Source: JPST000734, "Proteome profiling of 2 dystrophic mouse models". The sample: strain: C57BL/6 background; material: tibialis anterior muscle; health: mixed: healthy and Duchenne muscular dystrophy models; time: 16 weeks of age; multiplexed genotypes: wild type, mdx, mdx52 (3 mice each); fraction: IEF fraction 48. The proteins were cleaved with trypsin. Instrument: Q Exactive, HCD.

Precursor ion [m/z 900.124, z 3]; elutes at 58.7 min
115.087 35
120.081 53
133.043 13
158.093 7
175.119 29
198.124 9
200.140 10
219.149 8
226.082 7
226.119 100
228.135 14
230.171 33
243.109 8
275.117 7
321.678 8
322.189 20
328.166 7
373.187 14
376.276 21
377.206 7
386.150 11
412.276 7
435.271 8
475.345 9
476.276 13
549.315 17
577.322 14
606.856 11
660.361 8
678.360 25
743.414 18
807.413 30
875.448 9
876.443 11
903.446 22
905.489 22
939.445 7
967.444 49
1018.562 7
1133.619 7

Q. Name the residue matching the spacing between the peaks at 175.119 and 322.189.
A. The interval measures 147.070 and matches phenylalanine (F), residue mass 147.068.

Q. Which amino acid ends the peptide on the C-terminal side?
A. Residue: arginine (R).

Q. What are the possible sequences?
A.
- [+229.1629]-M[+15.9949]VTTEC[+57.0215]PQFVQNINIENLFR | very strong, 99%

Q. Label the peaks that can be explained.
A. {"imm F": 120.081, "imm C(cam)": 133.043, "y1-NH3": 158.093, "y1": 175.119, "internal PQ-CO": 198.124, "internal VQ-CO": 200.140, "internal PQ": 226.119, "internal VQ": 228.135, "tag ion": 230.171, "internal QN": 243.109, "y2": 322.189, "internal PQF": 373.187, "b1": 377.206, "internal C[+57.0215]PQ": 386.150, "b2-CH4SO": 412.276, "y3": 435.271, "b2": 476.276, "y4": 549.315, "b3": 577.322, "b4-H2O": 660.361, "b5-CH4SO": 743.414, "b5": 807.413, "b6-CH4SO": 903.446, "y7": 905.489, "a6": 939.445, "b6": 967.444, "y8": 1018.562}

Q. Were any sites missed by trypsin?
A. Missed cleavages: none.

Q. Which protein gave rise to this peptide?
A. Protein S100-A8 (S100a8, P27005), residues 37 to 56.

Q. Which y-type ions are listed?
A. y1, y2, y3, y4, y7 and y8.